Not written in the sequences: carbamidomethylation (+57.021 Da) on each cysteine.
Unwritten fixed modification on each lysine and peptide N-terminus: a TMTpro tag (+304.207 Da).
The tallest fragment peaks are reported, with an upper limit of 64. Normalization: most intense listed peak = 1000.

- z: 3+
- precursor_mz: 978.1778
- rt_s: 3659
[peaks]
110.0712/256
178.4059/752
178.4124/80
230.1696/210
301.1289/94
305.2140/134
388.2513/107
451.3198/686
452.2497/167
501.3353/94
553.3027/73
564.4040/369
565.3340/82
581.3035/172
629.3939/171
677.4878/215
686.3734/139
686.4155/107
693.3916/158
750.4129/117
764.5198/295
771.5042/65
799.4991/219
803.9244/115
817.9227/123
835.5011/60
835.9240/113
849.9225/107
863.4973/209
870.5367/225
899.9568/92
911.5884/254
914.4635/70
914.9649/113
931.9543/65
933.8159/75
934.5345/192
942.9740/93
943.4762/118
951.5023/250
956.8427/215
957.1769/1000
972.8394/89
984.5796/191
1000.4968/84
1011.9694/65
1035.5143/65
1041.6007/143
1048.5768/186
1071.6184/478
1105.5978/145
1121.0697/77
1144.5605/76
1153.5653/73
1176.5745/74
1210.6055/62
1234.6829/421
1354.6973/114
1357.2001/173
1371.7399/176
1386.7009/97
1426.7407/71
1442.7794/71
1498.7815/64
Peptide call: M(ox)LQGLANGPQCAHYCFSLLK (very high, 99%)
Molecular formula: C117[13C]14H208N30[15N]4O35S3 | Theoretical neutral mass: 2931.5055 Da | Error: +2.1 ppm | Explained intensity: 61% | Bond coverage: 17 of 19 | Source protein: Nuclear pore complex protein Nup205 (NUP205, Q92621) | Location: 516-535 | Order not shown by the fragments: P9-C11
Annotation: {"H immonium": 110.0712, "int. HY": 301.1289, "whole tag": 305.2140, "y1": 451.3198, "b1": 452.2497, "b2-CH4SO": 501.3353, "y2": 564.4040, "b2": 565.3340, "b3-CH4SO": 629.3939, "y3": 677.4878, "y8^2+": 686.3734, "b4-CH4SO": 686.4155, "b3": 693.3916, "b4": 750.4129, "y4": 764.5198, "b5-CH4SO": 799.4991, "a5": 835.5011, "b13^2+": 849.9225, "b5": 863.4973, "b6-CH4SO": 870.5367, "y5": 911.5884, "y12^2+": 914.4635, "y12^2+ isotope": 914.9649, "b6": 934.5345, "y13^2+": 942.9740, "y13^2+ isotope": 943.4762, "prec-CH4SO^3+": 956.8427, "b7-CH4SO": 984.5796, "y15^2+": 1035.5143, "b8-CH4SO": 1041.6007, "b7": 1048.5768, "y6": 1071.6184, "b8": 1105.5978, "y7": 1234.6829, "y8": 1371.7399, "b11-CH4SO": 1426.7407, "y9": 1442.7794}

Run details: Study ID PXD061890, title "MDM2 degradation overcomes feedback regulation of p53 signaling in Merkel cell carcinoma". Sample source (organism): Homo sapiens. The peptides come from proteins digested with trypsin. Spectra were acquired by HCD fragmentation; the instrument was Orbitrap Fusion Lumos.